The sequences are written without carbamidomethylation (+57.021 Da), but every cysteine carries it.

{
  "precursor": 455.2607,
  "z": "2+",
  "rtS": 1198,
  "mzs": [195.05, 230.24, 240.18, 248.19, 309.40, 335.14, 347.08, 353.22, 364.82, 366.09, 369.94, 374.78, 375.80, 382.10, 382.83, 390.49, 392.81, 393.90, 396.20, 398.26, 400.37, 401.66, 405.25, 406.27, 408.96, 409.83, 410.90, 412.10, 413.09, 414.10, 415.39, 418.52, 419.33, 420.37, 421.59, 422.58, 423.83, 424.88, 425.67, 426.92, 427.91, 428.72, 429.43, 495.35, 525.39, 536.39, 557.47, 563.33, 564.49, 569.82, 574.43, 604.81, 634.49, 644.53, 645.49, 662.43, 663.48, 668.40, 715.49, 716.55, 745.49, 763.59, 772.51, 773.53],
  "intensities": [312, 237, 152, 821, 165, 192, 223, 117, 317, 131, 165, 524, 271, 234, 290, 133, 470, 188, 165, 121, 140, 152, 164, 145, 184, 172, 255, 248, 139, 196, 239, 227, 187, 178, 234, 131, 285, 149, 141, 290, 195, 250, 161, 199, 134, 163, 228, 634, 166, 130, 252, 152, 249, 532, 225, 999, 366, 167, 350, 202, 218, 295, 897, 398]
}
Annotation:
195.05  b2
230.24  y2-H2O
248.19  y2
353.22  b4
557.47  y5
563.33  b6
564.49  b6 M+1
644.53  y6
645.49  y6 M+1
662.43  b7
663.48  b7 M+1
715.49  y7
716.55  y7 M+1
745.49  b8-H2O
772.51  y8
773.53  y8 M+1
Top candidate: HGASPLVTK (prob. 0.99)
Mods: none | Chemical formula: C40H68N12O12 | Precursor mass error: -1.2 ppm | Cleavages seen: 6 of 8 | From protein: DNA 3'-5' helicase (pcrA, Q600N7) | Protein's organism: Mesomycoplasma hyopneumoniae | Stretches of unproven order: P5-L6, T8-K9

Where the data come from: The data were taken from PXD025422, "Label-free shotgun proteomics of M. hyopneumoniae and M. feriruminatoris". Species in the dataset: Mesomycoplasma hyopneumoniae 232 and Mycoplasma feriruminatoris. Conditions of this sample: strain: 232; material: cells; medium: Hayflick medium without glucose with 0.5% sodium pyruvate; time: 48 h growth. Cleaved with trypsin. Acquisition details: instrument LTQ Orbitrap Velos, fragmentation CID. MS2 resolution: low (0.5 m/z tolerance).